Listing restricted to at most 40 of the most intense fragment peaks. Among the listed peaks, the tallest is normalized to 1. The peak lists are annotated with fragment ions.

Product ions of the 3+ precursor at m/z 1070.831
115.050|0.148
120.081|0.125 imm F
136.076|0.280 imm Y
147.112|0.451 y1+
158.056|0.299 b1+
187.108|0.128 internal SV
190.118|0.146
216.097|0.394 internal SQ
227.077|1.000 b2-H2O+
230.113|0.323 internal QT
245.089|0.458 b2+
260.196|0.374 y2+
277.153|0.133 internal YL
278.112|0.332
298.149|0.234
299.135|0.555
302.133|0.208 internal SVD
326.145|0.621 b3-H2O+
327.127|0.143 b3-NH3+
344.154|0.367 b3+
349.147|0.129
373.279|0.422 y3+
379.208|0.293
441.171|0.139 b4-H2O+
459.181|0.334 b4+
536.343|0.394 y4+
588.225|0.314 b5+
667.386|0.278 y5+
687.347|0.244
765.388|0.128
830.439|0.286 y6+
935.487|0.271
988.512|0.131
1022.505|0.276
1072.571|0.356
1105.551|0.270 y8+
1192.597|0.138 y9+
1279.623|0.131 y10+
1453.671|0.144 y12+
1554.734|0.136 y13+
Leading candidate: (+43.01)-NSVDELNNNVEAVSQTSSSSFQYMYLLK
How sure: 0.90
Mods: carbamylation on the N-terminus
Molecular formula: C137H212N36O51S
Calculated mass: 3209.4823 Da
Intensity explained: 72%
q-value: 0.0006
Measured neutral mass: 3209.471 Da

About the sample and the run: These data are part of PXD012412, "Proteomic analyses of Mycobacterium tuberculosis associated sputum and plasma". Organisms in this study: Mycobacterium tuberculosis and Homo sapiens. Sample details: material: blood plasma; extract: FASP tryptic digest. Proteins were digested with trypsin. Mass spectrometer Q Exactive, fragmentation HCD.